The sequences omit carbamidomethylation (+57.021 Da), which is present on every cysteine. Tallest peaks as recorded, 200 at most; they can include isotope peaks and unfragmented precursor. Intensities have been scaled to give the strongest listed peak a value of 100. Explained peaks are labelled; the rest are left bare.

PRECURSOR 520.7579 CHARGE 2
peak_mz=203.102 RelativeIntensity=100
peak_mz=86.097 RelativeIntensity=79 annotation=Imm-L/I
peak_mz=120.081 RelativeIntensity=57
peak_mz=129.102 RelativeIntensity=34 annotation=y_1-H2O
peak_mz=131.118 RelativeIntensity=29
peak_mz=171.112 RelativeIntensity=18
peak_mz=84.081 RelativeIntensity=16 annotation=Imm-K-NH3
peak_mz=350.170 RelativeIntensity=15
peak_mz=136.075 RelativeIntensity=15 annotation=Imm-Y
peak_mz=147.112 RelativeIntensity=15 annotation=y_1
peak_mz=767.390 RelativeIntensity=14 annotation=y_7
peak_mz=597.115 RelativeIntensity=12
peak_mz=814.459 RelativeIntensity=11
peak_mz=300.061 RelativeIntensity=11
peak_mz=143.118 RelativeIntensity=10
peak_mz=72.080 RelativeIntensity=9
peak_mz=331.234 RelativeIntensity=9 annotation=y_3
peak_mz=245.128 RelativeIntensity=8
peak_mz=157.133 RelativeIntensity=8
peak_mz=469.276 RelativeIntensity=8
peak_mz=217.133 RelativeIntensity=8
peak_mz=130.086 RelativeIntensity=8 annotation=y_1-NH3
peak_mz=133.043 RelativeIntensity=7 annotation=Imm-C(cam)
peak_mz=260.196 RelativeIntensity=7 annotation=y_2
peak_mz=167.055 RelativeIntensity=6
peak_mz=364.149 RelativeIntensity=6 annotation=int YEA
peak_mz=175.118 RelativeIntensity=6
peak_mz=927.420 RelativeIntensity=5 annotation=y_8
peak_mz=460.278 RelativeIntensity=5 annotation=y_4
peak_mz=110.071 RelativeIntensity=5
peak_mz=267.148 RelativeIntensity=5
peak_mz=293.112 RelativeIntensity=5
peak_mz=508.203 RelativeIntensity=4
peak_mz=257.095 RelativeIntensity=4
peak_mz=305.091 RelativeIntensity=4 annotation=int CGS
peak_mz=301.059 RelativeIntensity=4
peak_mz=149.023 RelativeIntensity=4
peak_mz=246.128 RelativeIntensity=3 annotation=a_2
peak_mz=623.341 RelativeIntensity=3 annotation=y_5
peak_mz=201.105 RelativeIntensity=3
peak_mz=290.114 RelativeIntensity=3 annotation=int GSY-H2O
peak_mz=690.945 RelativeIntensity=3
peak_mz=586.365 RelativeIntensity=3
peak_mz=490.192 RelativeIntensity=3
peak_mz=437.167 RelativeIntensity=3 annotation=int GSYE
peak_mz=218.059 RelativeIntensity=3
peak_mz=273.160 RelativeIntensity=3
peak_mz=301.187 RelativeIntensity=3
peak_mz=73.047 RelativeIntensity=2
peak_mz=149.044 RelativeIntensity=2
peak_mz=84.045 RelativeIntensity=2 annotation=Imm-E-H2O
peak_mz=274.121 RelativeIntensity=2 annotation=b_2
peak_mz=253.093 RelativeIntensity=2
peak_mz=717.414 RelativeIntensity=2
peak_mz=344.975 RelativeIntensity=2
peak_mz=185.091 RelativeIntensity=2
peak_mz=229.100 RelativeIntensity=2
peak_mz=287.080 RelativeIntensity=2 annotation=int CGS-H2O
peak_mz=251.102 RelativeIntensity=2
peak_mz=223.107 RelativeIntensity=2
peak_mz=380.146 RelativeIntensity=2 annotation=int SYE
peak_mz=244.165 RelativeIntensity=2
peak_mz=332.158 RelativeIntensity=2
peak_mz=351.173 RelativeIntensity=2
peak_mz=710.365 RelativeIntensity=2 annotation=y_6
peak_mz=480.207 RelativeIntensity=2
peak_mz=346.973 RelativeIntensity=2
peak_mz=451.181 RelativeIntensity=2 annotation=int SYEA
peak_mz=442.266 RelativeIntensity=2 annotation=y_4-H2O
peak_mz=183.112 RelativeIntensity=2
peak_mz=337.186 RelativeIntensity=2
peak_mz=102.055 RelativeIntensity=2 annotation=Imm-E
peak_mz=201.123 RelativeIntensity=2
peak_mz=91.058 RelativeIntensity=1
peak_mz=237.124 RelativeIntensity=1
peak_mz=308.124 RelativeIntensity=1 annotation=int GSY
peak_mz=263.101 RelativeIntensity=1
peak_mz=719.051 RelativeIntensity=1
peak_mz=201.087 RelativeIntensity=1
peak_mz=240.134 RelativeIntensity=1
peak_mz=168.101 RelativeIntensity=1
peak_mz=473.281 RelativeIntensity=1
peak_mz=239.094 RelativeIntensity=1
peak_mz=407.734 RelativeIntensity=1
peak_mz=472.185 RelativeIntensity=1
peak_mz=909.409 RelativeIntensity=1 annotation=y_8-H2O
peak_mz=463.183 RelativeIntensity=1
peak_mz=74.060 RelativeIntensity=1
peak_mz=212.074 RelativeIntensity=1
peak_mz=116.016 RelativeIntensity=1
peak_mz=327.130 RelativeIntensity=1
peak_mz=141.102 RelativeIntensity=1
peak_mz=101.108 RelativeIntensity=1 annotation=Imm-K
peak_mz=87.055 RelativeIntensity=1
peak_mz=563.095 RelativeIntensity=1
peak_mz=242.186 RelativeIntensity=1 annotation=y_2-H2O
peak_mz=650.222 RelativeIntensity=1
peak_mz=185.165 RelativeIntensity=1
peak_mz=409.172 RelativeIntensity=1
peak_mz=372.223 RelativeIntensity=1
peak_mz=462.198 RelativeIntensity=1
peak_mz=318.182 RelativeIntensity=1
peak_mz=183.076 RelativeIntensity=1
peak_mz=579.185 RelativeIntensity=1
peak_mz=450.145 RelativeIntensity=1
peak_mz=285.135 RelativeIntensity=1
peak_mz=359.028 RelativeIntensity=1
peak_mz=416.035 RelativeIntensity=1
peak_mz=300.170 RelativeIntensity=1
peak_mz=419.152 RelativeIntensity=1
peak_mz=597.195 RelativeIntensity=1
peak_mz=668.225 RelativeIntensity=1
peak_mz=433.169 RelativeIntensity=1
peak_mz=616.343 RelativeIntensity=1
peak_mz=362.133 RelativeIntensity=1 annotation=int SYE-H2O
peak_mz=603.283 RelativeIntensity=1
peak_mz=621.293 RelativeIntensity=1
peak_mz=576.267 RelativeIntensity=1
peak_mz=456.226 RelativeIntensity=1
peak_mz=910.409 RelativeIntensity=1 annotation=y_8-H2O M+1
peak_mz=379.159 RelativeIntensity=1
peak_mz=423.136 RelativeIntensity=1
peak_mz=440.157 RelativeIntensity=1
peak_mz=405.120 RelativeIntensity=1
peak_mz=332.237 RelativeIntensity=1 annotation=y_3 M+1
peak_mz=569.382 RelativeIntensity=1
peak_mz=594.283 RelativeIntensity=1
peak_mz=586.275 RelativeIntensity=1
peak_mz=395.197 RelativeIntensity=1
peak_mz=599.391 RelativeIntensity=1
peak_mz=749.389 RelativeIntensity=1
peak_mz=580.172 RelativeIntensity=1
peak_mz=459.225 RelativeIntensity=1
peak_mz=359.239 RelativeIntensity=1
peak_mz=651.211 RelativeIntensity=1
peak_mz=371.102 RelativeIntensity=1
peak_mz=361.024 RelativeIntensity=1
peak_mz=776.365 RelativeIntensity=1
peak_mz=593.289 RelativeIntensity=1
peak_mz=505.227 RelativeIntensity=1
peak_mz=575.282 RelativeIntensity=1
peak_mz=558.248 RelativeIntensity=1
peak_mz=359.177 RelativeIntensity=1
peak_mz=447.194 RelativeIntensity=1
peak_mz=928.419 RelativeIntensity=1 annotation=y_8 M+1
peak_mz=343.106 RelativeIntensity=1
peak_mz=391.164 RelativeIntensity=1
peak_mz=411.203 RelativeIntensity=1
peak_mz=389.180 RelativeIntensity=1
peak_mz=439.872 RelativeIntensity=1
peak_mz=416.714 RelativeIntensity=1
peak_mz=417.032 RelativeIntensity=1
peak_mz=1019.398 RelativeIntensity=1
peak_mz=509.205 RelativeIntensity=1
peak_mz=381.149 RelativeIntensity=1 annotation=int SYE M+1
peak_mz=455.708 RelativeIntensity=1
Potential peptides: {"LCGSYEALK": 0.99}
Modified residues: only the fixed ones
Theoretical neutral mass: 1039.5008 Da
Intensity explained: 36%
Backbone bonds with an ion: 8 of 8
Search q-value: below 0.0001
Precursor neutral mass: 1039.501 Da
Order not shown by the fragments: none

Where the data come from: The sample was sourced from Schistosoma mansoni. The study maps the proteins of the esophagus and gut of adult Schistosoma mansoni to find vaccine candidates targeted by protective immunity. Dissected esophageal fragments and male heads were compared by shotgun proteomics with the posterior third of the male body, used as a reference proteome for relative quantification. The sample: material: male head; time: adult, 45 days after mouse infection; sex: male. Protein digestion was performed with trypsin.